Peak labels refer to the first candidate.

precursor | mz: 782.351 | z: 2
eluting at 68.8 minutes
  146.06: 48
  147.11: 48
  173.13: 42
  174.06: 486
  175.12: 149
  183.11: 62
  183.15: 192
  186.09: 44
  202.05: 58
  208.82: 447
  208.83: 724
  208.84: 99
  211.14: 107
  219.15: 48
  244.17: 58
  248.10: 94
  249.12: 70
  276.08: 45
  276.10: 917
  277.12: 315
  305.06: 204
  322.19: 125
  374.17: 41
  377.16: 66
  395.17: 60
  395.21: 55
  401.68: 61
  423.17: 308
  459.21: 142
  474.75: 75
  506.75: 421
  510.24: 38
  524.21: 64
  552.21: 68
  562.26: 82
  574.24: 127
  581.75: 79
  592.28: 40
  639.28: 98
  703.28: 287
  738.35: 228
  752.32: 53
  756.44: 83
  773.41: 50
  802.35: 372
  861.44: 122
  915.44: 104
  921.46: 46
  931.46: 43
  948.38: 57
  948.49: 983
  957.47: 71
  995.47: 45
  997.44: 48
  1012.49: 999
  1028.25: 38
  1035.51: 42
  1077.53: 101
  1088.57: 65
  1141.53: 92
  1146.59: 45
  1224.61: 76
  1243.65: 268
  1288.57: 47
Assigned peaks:
  175.12 y1
  459.21 y3
  574.24 y4
  703.28 y5
  802.35 y6
  401.68 y6^2
  915.44 y7
  1012.49 y8
  506.75 y8^2
  1141.53 y9
  276.10 b2
  423.17 b3
  552.21 b4
  395.21 y3-CH4SO
  510.24 y4-CH4SO
  639.28 y5-CH4SO
  738.35 y6-CH4SO
  948.49 y8-CH4SO
  995.47 y8-NH3
  474.75 y8-CH4SO^2
  1077.53 y9-CH4SO
  562.26 y9-H2O^2
  1224.61 y10-CH4SO
  248.10 a2
  395.17 a3
  183.15 int(PI-CO)
  211.14 int(PI)
  249.12 int(FE-CO)
  277.12 int(FE)
  374.17 int(FEP)
Rank 1: GW[+31.9898]FEPIVEDM[+15.9949]HR (prob. 85%)
Elemental formula: C69H98N18O22S
Bonds covered: 9 of 11

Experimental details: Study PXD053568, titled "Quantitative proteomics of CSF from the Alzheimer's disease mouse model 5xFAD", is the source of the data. Origin (species): Mus musculus. The sample: material: cerebrospinal fluid. Digestion was done with trypsin. Spectra were recorded on Q Exactive HF using HCD fragmentation.